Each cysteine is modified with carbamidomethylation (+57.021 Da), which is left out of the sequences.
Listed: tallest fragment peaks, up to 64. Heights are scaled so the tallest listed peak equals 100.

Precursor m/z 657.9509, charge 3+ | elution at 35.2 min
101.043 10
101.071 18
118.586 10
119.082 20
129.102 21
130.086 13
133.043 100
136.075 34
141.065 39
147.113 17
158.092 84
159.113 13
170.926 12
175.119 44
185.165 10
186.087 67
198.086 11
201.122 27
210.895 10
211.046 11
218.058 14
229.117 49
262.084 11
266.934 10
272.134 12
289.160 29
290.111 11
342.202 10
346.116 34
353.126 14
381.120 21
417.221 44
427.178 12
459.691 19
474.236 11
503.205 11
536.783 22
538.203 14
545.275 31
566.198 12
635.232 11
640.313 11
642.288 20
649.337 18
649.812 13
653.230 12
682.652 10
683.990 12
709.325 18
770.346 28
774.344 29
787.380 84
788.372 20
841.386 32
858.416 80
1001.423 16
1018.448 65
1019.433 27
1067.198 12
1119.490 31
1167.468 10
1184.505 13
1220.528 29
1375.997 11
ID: NACGYSVTTCAQNQQNR (confidence 0.99)
Modifications: only the fixed ones
Precursor error: -0.7 ppm
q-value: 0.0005
Measured neutral mass: 1970.831 Da
Residues whose order the peaks leave open: N1-A2, G4-Y5, Q12-N13
Assignments: 175.119 [y1+ +R] | 289.160 [y2+ +N] | 417.221 [y3+ +Q] | 545.275 [y4+ +Q] | 787.380 [y6+ +QN] | 858.416 [y7+ +A] | 1018.448 [y8+ +C] | 1119.490 [y9+ +T] | 1220.528 [y10+ +T] | 186.087 [b2+ +NA] | 346.116 [b3+ +C] | 566.198 [b5+ +GY] | 653.230 [b6+ +S] | 272.134 [y2-NH3+] | 642.288 [y5-NH3+] | 770.346 [y6-NH3+] | 841.386 [y7-NH3+] | 1001.423 [y8-NH3+] | 635.232 [b6-H2O+] | 1167.468 [b11-H2O+] | 158.092 [a2+] | 538.203 [a5+] | 201.122 [internal VT] | 218.058 [internal CG] | 262.084 [internal TC] | 381.120 [internal CGY] | 101.071 [Imm-Q] | 133.043 [Imm-C(cam)] | 136.075 [Imm-Y]

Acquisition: Material from Marchantia polymorpha was analysed. Conditions of this sample: run type: fraction series; material: thallus with rhizoids; pooled conditions: Tak-1, Tak-2, Mpfer-1, Mpmri-1; extract: strong cation exchange fractionation; fraction: SCX fraction 5. Proteins were subjected to digestion with trypsin. Precursors were fragmented using HCD; instrument: Q Exactive Plus.